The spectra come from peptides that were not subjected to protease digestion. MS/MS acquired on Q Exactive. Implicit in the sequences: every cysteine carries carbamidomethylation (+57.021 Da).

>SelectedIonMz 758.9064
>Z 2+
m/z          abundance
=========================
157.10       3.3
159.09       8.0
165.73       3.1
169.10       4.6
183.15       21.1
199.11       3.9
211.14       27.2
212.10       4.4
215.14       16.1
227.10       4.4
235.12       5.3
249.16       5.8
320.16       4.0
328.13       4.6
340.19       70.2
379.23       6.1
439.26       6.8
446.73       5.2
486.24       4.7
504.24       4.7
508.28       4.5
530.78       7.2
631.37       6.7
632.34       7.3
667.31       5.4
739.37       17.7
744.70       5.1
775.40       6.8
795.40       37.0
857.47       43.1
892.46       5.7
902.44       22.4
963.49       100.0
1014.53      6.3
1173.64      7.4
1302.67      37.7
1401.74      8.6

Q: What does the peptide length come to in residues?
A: Length: 14 residues.

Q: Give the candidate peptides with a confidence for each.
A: KPSTFAYPAPLEVP (0.99)

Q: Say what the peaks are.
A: 169.10 is int(PA), 183.15 is int(PL-CO), 211.14 is int(PL), 215.14 is y2, 320.16 is int(TFA), 340.19 is int(PLE), 379.23 is int(PAPL), 439.26 is y4-H2O, 446.73 is b8²⁺, 504.24 is int(PSTFA), 508.28 is int(PAPLE), 530.78 is b10²⁺, 632.34 is b6, 667.31 is int(PSTFAY), 795.40 is b7, 892.46 is b8, 963.49 is b9, 1173.64 is b11, 1302.67 is b12, 1401.74 is b13

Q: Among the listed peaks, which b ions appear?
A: b6, b7, b8, b9, b10, b11, b12 and b13.

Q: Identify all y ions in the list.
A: y2.